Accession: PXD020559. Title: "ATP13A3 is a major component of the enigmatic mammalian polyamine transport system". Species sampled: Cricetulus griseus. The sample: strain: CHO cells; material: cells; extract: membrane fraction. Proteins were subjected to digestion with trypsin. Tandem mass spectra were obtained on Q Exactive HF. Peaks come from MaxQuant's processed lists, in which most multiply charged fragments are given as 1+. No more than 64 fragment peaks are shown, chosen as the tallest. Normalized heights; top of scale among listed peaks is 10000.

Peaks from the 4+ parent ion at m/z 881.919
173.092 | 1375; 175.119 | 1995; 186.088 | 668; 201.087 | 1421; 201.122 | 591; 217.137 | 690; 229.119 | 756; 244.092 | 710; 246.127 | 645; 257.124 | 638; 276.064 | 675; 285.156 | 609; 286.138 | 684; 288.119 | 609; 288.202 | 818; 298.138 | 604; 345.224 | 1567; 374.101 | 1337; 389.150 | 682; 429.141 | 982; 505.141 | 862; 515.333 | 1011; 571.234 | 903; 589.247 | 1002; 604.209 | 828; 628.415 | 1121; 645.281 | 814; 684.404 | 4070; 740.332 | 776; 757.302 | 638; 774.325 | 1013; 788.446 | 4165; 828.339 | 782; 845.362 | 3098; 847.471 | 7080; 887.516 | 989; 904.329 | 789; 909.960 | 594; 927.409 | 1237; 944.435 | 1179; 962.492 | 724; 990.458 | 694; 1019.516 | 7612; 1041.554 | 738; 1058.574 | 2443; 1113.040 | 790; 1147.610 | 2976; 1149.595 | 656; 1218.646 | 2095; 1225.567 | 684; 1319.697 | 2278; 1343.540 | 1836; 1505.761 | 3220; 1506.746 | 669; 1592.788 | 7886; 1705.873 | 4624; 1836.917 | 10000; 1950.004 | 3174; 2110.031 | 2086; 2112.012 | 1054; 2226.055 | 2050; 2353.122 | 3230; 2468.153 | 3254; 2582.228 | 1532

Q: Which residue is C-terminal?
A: That is arginine (R).

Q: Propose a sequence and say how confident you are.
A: AESSDVANAVLDGADC(cam)IMLSGETAKGDYPLEAVR (confidence 99%)

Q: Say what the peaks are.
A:
y1	175.119
y3	345.224
y6	684.404
y7	847.471
y8	962.492
y9	1019.516
y10	1147.610
y11	1218.646
y12	1319.697
y14	1505.761
y15	1592.788
y16	1705.873
y17	1836.917
y18	1950.004
y19	2110.031
y20++	1113.040
y22	2353.122
y23	2468.153
b2	201.087
b3	288.119
b6	589.247
b8	774.325
b9	845.362
b10	944.435
y17-H2O++	909.960
y23-H2O++	1225.567
b6-H2O	571.234
b8-NH3	757.302
b9-NH3	828.339
b10-NH3	927.409
a2	173.092
int. AN	186.088
int. LS	201.122
int. LD	229.119
int. DGA	244.092
int. ANA	257.124
int. DC(cam)	276.064
int. VAN	285.156
int. DVA	286.138
int. DC(cam)I	389.150

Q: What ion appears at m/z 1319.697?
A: The peak at m/z 1319.697 is the ion y12, which here means the last 12 residues (TAKGDYPLEAVR), charge 1+.

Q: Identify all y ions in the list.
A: y1, y3, y6, y7, y8, y9, y10, y11, y12, y14, y15, y16, y17, y18, y19, y20, y22 and y23.

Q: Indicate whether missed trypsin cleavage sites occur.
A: No cut occurred after K25, so the count is 1.